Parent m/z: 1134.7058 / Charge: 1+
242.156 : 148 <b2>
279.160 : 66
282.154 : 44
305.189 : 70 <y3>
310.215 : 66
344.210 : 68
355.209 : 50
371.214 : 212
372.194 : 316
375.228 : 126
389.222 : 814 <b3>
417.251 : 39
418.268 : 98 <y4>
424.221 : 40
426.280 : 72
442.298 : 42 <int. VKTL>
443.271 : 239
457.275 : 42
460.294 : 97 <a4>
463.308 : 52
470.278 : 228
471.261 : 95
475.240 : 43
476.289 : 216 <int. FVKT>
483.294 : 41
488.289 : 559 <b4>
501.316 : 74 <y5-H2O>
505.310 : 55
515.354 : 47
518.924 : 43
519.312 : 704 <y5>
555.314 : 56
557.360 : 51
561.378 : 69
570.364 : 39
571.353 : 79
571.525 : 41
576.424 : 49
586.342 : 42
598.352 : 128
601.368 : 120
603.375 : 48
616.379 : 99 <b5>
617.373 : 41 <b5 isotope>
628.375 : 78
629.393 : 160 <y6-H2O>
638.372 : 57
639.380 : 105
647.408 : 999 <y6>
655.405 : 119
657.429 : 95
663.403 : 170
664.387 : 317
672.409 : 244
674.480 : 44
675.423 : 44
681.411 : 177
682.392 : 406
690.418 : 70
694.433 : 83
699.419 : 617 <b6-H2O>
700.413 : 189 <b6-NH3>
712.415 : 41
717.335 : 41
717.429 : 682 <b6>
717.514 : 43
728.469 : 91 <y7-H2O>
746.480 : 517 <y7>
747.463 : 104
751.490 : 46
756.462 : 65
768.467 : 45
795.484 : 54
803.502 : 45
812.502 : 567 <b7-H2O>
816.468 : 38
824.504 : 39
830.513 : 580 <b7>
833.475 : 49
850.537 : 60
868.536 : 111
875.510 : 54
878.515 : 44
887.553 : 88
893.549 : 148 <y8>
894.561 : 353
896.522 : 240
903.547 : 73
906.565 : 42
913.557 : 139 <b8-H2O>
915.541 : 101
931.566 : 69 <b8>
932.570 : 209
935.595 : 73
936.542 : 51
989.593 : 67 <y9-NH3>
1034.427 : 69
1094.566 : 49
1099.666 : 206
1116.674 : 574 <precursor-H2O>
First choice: QIFVKTLTGK
Conf.: 0.99
Also possible: nothing close
Intensity explained: 54%

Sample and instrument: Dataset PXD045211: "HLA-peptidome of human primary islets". Origin (species): Homo sapiens. The study asks how interferon-alpha changes the HLA class I peptide repertoire presented by pancreatic beta cells, relevant to type 1 diabetes. This dataset holds the validation arm: HLA-I-bound peptides eluted from untreated primary human islet preparations from two non-diabetic donors, each injected twice. Recorded for this sample: material: pancreatic islets; clinical group: non-diabetic donor; treatment: none (untreated); extract: HLA class I-bound peptides (W6/32 immunoprecipitation). Keep in mind that nobody digested this sample with a protease before measuring it. Mass spectrometer used: timsTOF SCP.